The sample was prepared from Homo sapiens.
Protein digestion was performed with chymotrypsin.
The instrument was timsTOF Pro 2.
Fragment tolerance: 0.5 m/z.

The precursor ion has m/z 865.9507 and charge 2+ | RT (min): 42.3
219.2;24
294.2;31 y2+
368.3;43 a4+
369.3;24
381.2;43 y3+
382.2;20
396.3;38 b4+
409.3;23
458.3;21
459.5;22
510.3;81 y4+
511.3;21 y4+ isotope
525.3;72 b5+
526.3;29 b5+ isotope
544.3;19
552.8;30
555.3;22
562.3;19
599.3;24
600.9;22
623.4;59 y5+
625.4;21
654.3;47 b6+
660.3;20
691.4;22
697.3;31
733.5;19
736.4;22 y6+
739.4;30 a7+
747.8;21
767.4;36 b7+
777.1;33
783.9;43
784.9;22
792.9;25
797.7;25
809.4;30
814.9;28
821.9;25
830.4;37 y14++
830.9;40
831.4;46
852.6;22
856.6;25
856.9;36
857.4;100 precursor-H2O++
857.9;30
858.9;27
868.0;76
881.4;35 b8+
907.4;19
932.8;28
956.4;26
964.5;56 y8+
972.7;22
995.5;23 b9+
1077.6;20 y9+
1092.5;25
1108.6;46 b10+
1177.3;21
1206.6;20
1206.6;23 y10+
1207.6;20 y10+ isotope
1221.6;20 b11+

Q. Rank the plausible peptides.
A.
- APNLEEINNILESKF	almost certain